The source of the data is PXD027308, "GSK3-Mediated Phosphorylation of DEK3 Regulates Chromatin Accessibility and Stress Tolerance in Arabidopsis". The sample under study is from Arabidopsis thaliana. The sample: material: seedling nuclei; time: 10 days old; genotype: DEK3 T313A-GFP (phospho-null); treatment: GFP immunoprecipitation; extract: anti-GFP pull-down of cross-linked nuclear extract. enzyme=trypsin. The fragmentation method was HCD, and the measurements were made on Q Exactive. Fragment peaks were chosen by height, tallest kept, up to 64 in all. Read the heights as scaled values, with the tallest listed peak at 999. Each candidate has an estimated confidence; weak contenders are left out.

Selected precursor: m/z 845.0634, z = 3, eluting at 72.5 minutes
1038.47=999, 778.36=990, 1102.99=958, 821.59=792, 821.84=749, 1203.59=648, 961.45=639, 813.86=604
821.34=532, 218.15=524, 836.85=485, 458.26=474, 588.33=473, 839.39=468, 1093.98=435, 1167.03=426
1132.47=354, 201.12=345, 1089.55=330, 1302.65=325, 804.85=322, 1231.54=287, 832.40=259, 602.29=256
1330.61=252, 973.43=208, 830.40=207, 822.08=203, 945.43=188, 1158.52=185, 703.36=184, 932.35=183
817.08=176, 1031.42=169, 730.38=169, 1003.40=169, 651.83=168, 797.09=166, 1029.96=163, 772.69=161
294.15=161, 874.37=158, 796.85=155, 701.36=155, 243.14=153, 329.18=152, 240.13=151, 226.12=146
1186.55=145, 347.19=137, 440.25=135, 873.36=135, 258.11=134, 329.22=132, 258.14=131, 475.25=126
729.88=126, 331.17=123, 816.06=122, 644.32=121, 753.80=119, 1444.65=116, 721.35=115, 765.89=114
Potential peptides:
1) SLKEGEDDEEVVNKEEDLQEAK (confident, 99%)
Intensity explained: 67%
Bond coverage: 18 of 21
Order taken from the database: S1-L2, A21-K22
Fragment ions:
* 201.12 = b2
* 218.15 = y2
* 243.14 = internal NK
* 258.11 = internal QE
* 258.14 = b5++
* 329.18 = y3-H2O
* 329.22 = b3
* 347.19 = y3
* 440.25 = b4-H2O
* 458.26 = b4
* 475.25 = y4
* 588.33 = y5
* 602.29 = y10++
* 644.32 = b6
* 651.83 = y11++
* 701.36 = y12++
* 703.36 = y6
* 765.89 = y13++
* 778.36 = b14-NH3++
* 830.40 = y14++
* 832.40 = y7
* 839.39 = parent-NH3+++
* 874.37 = b8
* 945.43 = y16++
* 961.45 = y8
* 973.43 = b17++
* 1029.96 = b18++
* 1038.47 = y18++
* 1089.55 = y9
* 1093.98 = b19++
* 1102.99 = y19++
* 1132.47 = b10
* 1158.52 = b20++
* 1167.03 = y20++
* 1186.55 = y10-NH3
* 1203.59 = y10
* 1231.54 = b11
* 1302.65 = y11
* 1330.61 = b12
* 1444.65 = b13